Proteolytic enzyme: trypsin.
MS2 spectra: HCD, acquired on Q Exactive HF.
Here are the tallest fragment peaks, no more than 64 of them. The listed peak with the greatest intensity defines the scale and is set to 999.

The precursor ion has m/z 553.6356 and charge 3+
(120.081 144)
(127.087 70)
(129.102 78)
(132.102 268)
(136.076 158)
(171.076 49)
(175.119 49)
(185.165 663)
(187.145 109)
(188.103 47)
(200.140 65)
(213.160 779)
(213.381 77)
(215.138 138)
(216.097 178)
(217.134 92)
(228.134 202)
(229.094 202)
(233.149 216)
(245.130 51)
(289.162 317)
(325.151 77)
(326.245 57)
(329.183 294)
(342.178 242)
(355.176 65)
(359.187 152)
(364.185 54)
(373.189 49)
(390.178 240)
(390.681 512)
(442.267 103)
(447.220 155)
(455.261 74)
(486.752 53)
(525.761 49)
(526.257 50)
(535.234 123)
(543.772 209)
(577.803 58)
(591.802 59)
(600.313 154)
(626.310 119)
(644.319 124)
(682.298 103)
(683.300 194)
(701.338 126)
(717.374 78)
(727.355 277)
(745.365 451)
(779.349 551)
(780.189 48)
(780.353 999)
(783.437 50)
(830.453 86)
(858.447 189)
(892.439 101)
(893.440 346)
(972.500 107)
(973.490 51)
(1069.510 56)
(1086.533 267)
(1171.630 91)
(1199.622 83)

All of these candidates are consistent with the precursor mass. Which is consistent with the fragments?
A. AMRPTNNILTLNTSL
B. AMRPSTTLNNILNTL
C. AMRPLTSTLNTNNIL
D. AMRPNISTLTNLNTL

B, that is, AMRPSTTLNNILNTL. Looking at matched b and y ions, we get 2 for A, 13 for B, 3 for C and 5 for D.

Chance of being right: 99%
Fragment annotation: b7 (745.365), y3-18 (329.183), b7-18 (727.355), y1 (132.102), b10 (1086.533), int. LNN (342.178), y2 (233.149), b10^2 (543.772), b8 (858.447), b11^2 (600.313), b3 (359.187), y2-18 (215.138), b6 (644.319), b6-18 (626.310), b9 (972.500), y4-18 (442.267), a11 (1171.630), a8 (830.453), b11 (1199.622), a7 (717.374), int. LNNI (455.261), b11-17^2 (591.802), b10-17 (1069.510), b7-18^2 (364.185), b9^2 (486.752), y7-18 (783.437), b7^2 (373.189)
Further peaks fit a co-eluting peptide: LVLPFMDNR, 2+, precursor 552.80. Ions: y1 (175.119), b2 (213.160), y2 (289.162), b3 (326.245), y5 (682.298), y6 (779.349), y7 (892.439)